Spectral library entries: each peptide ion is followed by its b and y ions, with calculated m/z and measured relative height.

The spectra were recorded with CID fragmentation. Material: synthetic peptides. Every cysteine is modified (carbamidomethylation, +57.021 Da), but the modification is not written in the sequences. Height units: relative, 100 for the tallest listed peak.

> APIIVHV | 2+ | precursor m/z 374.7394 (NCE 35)
169.097 15 b(2)
255.145 4 y(2)
282.181 10 b(3)
290.694 15 y(5)(2+)
316.200 12 b(6)(2+)
339.221 100 y(6)(2+)
354.214 13 y(3)
395.265 5 b(4)
467.298 28 y(4)
494.334 2 b(5)
580.382 48 y(5)
631.393 4 b(6)
677.434 3 y(6)

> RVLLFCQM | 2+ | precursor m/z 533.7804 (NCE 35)
150.058 3 y(1)
241.676 3 b(4)(2+)
256.177 7 b(2)
278.117 16 y(2)
315.210 25 b(5)(2+)
369.261 34 b(3)
395.226 21 b(6)(2+)
438.148 66 y(3)
459.255 68 b(7)(2+)
482.345 82 b(4)
585.216 50 y(4)
629.413 100 b(5)
698.300 22 y(5)
789.444 43 b(6)
811.384 9 y(6)
917.503 36 b(7)

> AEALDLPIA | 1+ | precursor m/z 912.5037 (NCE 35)
272.124 1 b(3)
300.192 7 y(3)
385.208 4 b(4)
413.276 6 y(4)
500.235 16 b(5)
528.303 1 y(5)
613.319 100 b(6)
641.387 2 y(6)
710.372 8 b(7)
712.424 4 y(7)
823.456 27 b(8)

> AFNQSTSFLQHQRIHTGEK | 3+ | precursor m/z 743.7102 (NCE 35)
219.113 1 b(2)
333.177 4 y(3)
420.738 1 y(7)(2+)
434.225 3 y(4)
461.214 4 b(4)
484.767 6 y(8)(2+)
548.246 6 b(5)
553.297 6 y(9)(2+)
571.283 9 y(5)
617.326 6 y(10)(2+)
631.302 6 b(11)(2+)
649.294 3 b(6)
673.868 12 y(11)(2+)
684.367 3 y(6)
695.331 14 b(12)(2+)
736.326 6 b(7)
747.402 1 y(12)(2+)
773.381 6 b(13)(2+)
790.918 29 y(13)(2+)
829.924 5 b(14)(2+)
840.469 5 y(7)
841.442 32 y(14)(2+)
883.394 4 b(8)
884.958 100 y(15)(2+)
898.453 6 b(15)(2+)
948.977 44 b(16)(2+)
968.527 1 y(8)
977.488 4 b(17)(2+)
996.479 10 b(9)
1006.009 87 y(17)(2+)
1042.009 13 b(18)(2+)

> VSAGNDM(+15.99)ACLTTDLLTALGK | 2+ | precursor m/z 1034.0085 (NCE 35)
317.218 13 y(3)
388.255 25 y(4)
429.209 4 b(5)
489.303 48 y(5)
544.236 10 b(6)
573.342 1 y(11)(2+)
602.387 28 y(6)
653.358 3 y(12)(2+)
688.876 2 y(13)(2+)
691.272 6 b(7)
715.471 33 y(7)
762.309 13 b(8)
819.907 3 y(15)(2+)
830.498 33 y(8)
876.929 4 y(16)(2+)
905.440 25 y(17)(2+)
922.339 14 b(9)
931.546 72 y(9)
940.958 89 y(18)(2+)
984.474 33 y(19)(2+)
1035.423 1 b(10)
1136.471 10 b(11)
1145.678 79 y(11)
1237.519 4 b(12)
1305.708 100 y(12)
1352.546 18 b(13)
1376.745 61 y(13)
1465.630 8 b(14)
1523.781 28 y(14)
1578.714 9 b(15)
1638.808 19 y(15)
1679.761 5 b(16)
1750.799 5 b(17)
1752.851 5 y(16)
1809.872 2 y(17)
1863.883 6 b(18)
1920.904 2 b(19)

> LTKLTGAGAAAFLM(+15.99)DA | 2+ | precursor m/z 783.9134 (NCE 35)
343.234 8 b(3)
371.727 2 b(8)(2+)
442.764 1 b(10)(2+)
456.318 14 b(4)
478.282 1 b(11)(2+)
551.816 3 b(12)(2+)
557.366 28 b(5)
608.358 2 b(13)(2+)
612.270 5 y(5)
614.387 17 b(6)
676.848 21 y(14)(2+)
681.876 10 b(14)(2+)
683.307 52 y(6)
685.424 47 b(7)
727.371 16 y(15)(2+)
739.390 100 b(15)(2+)
742.446 17 b(8)
754.344 44 y(7)
813.483 31 b(9)
825.381 9 y(8)
882.403 41 y(9)
884.520 56 b(10)
953.440 17 y(10)
955.557 3 b(11)
1010.461 51 y(11)
1102.625 2 b(12)
1111.509 21 y(12)
1215.710 1 b(13)
1224.593 16 y(13)
1352.688 5 y(14)

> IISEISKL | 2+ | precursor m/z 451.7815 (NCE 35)
132.102 2 y(1)
227.175 30 b(2)
260.197 3 y(2)
314.207 2 b(3)
338.697 1 y(6)(2+)
347.229 4 y(3)
386.234 19 b(7)(2+)
395.239 3 y(7)(2+)
443.250 18 b(4)
460.313 4 y(4)
556.334 5 b(5)
589.356 3 y(5)
643.366 4 b(6)
676.388 100 y(6)
771.461 24 b(7)
789.472 3 y(7)